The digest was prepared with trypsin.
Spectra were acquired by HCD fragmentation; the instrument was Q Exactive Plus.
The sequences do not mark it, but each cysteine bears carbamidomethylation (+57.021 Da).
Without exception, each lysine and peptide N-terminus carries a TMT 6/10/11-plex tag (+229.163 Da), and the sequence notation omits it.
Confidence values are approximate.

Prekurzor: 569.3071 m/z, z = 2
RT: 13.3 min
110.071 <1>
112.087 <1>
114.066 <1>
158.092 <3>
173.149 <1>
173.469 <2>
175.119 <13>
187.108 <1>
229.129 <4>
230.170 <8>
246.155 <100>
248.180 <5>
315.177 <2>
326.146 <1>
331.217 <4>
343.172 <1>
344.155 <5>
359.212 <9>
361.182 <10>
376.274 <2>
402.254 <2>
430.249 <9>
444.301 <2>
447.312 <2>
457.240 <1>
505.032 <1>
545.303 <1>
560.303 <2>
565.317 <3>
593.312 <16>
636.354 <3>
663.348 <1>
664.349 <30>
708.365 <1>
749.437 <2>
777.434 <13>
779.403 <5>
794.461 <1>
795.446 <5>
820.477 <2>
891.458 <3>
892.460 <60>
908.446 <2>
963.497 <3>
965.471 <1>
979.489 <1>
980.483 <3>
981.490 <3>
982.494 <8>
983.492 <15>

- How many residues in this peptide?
  Its length is 8 residues.

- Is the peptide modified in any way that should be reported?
  Yes, list deamidation on N6.

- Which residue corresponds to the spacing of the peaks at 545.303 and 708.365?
  Observed difference: 163.062. Matching residue: tyrosine (Y). Residue mass: 163.063.

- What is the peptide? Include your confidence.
  EAYAIN(+0.98)AR
Estimated confidence: 99%

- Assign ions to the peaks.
  112.087 is imm. R-NH3, 158.092 is y1-NH3, 175.119 is y1, 229.129 is y2-NH3, 230.170 is intact tag, 246.155 is y2, 331.217 is a1, 343.172 is y3-H2O, 344.155 is y3-NH3, 359.212 is b1, 361.182 is y3, 402.254 is a2, 430.249 is b2, 457.240 is y4-NH3, 545.303 is y5, 560.303 is parent-H2O++, 565.317 is a3, 593.312 is b3, 636.354 is a4, 664.349 is b4, 708.365 is y6, 749.437 is a5, 777.434 is b5, 779.403 is y7, 892.460 is b6, 963.497 is b7

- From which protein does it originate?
  NAD-specific glutamate dehydrogenase (CTHT_0027020, G0S6V6, Chaetomium thermophilum), residues 613 to 620.

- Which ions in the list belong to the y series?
  y1, y2, y3, y5, y6 and y7.